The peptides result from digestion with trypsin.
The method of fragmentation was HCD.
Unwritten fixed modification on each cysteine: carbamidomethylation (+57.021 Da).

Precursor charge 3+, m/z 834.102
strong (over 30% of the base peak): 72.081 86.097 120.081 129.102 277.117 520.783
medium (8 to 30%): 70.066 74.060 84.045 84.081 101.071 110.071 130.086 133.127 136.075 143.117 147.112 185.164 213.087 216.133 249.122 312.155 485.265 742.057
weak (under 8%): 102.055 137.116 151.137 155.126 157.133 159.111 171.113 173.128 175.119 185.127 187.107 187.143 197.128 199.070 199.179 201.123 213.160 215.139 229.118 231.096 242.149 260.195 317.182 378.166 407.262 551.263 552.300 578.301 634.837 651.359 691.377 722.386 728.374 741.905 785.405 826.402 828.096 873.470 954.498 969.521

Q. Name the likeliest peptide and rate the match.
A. FETSKYYVTIIDAPGHRDFIK (99%)

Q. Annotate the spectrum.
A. y(1) = 147.11 | y(1)++ = 74.06 | y(2) = 260.20 | y(3) = 407.26 | y(8) = 969.52 | y(8)++ = 485.27 | y(9)++ = 520.78 | y(10)++ = 578.30 | y(11)++ = 634.84 | y(12)++ = 691.38 | y(13)++ = 741.91 | y(16)++ = 954.50 | y(19)+++ = 742.06 | b(2) = 277.12 | b(3) = 378.17 | y(1)-H2O = 129.10 | y(1)-NH3 = 130.09 | b(9)-H2O++ = 551.26 | a(2) = 249.12 | p-H2O+++ = 828.10 | internal VT-CO = 173.13 | internal TI-CO = 187.14 | internal TI-H2O = 197.13 | internal VT = 201.12 | internal ET-H2O = 213.09 | internal TI = 215.14 | internal SK = 216.13 | internal ID = 229.12 | internal ET = 231.10 | internal TSK = 317.18 | immonium P = 70.07 | immonium V = 72.08 | immonium E-H2O = 84.05 | immonium K-NH3 = 84.08 | immonium L/I = 86.10 | immonium E = 102.06 | immonium H = 110.07 | immonium F = 120.08 | immonium Y = 136.08